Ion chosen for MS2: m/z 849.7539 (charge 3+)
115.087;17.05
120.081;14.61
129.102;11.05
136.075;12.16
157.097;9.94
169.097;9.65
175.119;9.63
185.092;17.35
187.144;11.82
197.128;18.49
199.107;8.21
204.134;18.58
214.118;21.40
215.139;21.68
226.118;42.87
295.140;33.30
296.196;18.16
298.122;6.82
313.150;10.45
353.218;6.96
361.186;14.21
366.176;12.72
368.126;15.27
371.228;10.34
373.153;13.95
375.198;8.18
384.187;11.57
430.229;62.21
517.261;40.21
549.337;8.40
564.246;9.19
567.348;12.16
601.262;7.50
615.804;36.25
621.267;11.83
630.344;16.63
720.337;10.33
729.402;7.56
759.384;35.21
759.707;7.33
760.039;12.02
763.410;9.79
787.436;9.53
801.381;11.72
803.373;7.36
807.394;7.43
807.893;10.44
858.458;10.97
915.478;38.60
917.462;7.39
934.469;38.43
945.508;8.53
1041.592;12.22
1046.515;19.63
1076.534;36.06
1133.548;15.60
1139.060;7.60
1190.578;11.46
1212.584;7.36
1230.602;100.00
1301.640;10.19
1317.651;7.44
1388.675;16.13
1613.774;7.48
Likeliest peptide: ITVGPVGYM[Oxidation]PQSAPSMGVELSPEGK [0.99]
PTMs: oxidation on M9 | Elemental formula: C111H179N27O37S2 | Monoisotopic mass: 2546.2397 Da | Explained intensity: 75% | Cleavages seen: 17 of 24 | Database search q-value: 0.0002 | Order taken from the database: I1-T2, V3-G4, P5-V6, G7-Y8, P10-Q11, P22-E23, G24-K25
Peak identities:
* 129.102 = y1-H2O
* 136.075 = imm. Y
* 157.097 = internal-VG
* 169.097 = internal-AP
* 185.092 = internal-PS
* 187.144 = a2
* 197.128 = b2-H2O
* 204.134 = y2
* 215.139 = b2
* 226.118 = internal-PQ
* 295.140 = internal-PQS-H2O
* 296.196 = b3-H2O
* 313.150 = internal-PQS
* 353.218 = b4-H2O
* 368.126 = internal-GYM[Oxidation]
* 371.228 = b4
* 373.153 = internal-M[Oxidation]PQ
* 384.187 = internal-PQSA
* 430.229 = y4
* 517.261 = y5
* 549.337 = b6-H2O
* 564.246 = internal-PVGYM[Oxidation]
* 567.348 = b6
* 601.262 = internal-PSMGVE
* 615.804 = y12^2
* 630.344 = y6
* 759.384 = y7
* 787.436 = b8
* 807.394 = y16^2
* 807.893 = y16^2 13C
* 858.458 = y8
* 915.478 = y9
* 934.469 = b9
* 1046.515 = y10
* 1133.548 = y11
* 1212.584 = y12-H2O
* 1230.602 = y12
* 1301.640 = y13
* 1317.651 = b13
* 1388.675 = y14
* 1613.774 = y16

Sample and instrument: The peptides result from digestion with trypsin.